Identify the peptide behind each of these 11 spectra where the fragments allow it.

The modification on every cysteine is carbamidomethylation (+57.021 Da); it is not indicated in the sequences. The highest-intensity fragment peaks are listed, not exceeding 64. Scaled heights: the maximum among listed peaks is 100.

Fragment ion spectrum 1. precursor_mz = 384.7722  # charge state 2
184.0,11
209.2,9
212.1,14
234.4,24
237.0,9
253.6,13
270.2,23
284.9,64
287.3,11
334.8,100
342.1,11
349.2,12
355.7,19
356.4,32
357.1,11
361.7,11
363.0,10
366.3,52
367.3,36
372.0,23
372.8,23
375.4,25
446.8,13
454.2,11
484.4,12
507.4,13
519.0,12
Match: no reliable match

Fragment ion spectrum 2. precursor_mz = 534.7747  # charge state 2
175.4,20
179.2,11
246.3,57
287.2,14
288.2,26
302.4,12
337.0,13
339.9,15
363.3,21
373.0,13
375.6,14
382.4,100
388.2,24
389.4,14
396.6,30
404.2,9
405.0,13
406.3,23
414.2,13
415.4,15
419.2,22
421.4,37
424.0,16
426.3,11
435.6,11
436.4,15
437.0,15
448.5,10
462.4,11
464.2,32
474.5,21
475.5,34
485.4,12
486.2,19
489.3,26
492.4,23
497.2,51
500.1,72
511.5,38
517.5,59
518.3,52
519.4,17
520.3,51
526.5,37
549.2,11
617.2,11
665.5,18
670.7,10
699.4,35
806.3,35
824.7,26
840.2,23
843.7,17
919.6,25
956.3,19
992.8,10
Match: unassigned

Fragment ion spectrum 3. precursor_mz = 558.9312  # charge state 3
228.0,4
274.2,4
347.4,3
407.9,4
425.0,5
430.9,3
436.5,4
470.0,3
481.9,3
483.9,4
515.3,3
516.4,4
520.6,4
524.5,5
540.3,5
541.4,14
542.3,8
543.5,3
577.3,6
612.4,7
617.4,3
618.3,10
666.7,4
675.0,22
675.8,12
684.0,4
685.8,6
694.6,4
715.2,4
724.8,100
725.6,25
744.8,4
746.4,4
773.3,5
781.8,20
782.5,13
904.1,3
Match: INVDTDRDYFMSAK, probability 99%
Share of listed intensity explained: 47%
Fragment annotation: 228.0 b2, 407.9 b7 2+, 617.4 y10 2+, 675.0 y11 2+, 685.8 b11 2+, 724.8 y12 2+, 746.4 y6, 781.8 y13 2+

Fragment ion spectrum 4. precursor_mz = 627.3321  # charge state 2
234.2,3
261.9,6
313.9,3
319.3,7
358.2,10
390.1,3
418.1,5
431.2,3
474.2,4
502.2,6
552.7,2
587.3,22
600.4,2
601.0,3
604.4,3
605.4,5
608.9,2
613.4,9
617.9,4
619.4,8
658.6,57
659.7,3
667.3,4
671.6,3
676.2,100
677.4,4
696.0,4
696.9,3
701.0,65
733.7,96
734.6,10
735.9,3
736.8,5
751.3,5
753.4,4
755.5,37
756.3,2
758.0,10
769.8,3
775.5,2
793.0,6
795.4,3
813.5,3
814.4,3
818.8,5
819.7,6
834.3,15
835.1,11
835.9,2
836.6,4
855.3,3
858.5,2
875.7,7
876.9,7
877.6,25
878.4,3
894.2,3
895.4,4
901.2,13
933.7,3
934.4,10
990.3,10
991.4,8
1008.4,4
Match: unidentified

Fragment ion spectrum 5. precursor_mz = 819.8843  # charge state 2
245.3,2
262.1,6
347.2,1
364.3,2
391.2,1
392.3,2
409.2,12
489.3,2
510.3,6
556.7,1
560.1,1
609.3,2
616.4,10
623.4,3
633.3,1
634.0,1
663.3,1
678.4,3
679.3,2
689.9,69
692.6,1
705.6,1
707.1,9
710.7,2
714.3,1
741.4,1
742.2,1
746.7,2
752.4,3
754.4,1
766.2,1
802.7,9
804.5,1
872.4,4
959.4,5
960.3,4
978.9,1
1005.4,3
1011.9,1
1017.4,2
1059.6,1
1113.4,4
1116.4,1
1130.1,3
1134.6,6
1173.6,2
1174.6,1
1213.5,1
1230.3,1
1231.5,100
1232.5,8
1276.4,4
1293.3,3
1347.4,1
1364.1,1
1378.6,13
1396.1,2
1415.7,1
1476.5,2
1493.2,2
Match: unidentified

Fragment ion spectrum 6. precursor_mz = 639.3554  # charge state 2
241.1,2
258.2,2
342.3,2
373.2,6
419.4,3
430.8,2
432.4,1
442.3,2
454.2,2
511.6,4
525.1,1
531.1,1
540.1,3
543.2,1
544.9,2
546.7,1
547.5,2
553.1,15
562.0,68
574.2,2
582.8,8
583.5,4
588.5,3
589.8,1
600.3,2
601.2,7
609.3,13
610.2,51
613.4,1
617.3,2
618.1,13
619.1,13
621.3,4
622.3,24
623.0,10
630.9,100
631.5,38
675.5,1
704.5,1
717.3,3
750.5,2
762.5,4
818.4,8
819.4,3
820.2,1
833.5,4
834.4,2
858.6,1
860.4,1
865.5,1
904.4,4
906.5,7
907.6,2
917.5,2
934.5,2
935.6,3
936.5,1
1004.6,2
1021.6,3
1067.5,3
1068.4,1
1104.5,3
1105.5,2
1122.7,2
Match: no peptide assigned

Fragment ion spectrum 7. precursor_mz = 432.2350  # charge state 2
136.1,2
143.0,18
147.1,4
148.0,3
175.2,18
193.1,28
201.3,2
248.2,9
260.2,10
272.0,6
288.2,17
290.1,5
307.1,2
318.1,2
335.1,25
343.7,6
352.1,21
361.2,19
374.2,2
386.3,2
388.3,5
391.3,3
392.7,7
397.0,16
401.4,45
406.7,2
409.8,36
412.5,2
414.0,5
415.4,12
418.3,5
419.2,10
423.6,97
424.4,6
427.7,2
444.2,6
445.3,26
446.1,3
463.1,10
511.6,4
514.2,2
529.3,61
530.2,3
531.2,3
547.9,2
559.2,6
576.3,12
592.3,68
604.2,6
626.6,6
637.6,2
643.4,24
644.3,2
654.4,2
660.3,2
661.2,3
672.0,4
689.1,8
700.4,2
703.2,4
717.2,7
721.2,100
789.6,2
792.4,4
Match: AAEFGQLK, probability 98%
Share of listed intensity explained: 48%
Fragment annotation: 143.0 b2, 147.1 y1, 260.2 y2, 352.1 y6-H2O 2+, 361.2 y6 2+, 388.3 y3, 397.0 y7 2+, 419.2 b4, 423.6 parent-H2O 2+, 445.3 y4, 592.3 y5, 604.2 b6, 721.2 y6, 792.4 y7

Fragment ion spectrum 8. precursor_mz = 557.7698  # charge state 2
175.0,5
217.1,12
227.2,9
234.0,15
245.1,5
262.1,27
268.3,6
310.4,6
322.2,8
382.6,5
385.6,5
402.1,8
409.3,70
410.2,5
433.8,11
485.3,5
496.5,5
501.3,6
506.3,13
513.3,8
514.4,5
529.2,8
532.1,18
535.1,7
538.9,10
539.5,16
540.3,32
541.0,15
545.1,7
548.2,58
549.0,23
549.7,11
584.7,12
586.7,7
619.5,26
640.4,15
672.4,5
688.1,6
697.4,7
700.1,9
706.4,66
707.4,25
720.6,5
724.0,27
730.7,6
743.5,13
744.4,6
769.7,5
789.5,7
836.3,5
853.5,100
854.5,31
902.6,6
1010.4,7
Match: NFFSAPEFR, probability 90%
Share of listed intensity explained: 54%; Protein: Probable carboxylesterase Os04g0669500 (Os04g0669500, Q0J969); Location: 72-80; Organism: Oryza sativa
Fragment annotation: 234.0 a2, 245.1 b2-NH3, 262.1 b2, 310.4 y5 2+, 322.2 y2, 409.3 b3, 410.2 b3 isotope, 496.5 b4, 548.2 y4, 619.5 y5, 706.4 y6, 707.4 y6 isotope, 836.3 y7-NH3, 853.5 y7, 854.5 y7 isotope

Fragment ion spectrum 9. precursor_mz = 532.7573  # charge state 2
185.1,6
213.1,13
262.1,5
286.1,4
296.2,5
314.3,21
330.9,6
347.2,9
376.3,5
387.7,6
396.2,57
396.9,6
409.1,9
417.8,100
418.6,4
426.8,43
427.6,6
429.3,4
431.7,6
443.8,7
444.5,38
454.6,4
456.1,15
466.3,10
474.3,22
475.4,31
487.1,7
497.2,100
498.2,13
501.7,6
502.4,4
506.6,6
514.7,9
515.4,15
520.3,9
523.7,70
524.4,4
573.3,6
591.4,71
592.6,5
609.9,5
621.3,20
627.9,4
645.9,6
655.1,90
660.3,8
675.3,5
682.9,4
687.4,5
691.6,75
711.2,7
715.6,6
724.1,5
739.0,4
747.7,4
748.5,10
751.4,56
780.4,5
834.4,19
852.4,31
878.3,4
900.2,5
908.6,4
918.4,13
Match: DPTCFPSLK, probability 99%
Share of listed intensity explained: 44%; Protein: HECT-type E3 ubiquitin transferase (OsJ_35924, B9GCX0); Location: 790-798; Organism: Oryza sativa
Fragment annotation: 185.1 a2, 213.1 b2, 286.1 a3, 296.2 b3-H2O, 314.3 b3, 347.2 y3, 376.3 y6 2+, 426.8 y7 2+, 444.5 y4, 456.1 b4-H2O, 466.3 y8-H2O 2+, 474.3 b4, 475.4 y8 2+, 523.7 parent-H2O 2+, 573.3 y5-H2O, 591.4 y5, 592.6 y5 isotope, 621.3 b5, 751.4 y6, 834.4 y7-H2O, 852.4 y7, 918.4 b8

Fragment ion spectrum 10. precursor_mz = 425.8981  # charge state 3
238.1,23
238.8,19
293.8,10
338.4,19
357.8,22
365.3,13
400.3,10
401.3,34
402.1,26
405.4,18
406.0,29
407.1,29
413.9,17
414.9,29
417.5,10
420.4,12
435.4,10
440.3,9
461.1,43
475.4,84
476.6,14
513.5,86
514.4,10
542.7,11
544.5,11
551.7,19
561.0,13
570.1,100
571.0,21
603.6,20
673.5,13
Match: HLRHEKHYR, probability 98%
Share of listed intensity explained: 59%; Protein: alpha,alpha-trehalose-phosphate synthase (UDP-forming) (Os01g0749400, B9EZN8); Location: 551-559; Organism: Oryza sativa
Fragment annotation: 338.4 y2, 401.3 b6 2+, 420.4 parent-H2O 3+, 435.4 y6 2+, 461.1 b7-H2O 2+, 475.4 y3, 476.6 y3 isotope, 513.5 y7 2+, 544.5 b4, 551.7 b8 2+, 570.1 y8 2+, 603.6 y4, 673.5 b5

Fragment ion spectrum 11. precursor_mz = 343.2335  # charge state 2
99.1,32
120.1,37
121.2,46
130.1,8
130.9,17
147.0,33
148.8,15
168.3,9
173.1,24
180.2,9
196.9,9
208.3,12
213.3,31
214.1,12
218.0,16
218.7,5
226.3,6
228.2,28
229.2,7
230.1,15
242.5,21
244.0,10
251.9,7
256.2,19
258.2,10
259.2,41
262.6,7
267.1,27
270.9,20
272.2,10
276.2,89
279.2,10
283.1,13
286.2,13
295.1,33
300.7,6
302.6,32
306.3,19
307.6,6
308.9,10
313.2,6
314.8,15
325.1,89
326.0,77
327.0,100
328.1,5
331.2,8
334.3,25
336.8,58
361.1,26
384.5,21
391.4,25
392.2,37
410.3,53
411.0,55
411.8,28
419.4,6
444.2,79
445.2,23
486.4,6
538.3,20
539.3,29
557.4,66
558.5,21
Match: unassigned

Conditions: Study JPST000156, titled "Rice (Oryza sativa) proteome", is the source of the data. The sample is from Oryza sativa. Proteolytic enzyme: trypsin. The mass spectrometer used for acquisition was LTQ Orbitrap. Fragment tolerance: 0.5 m/z.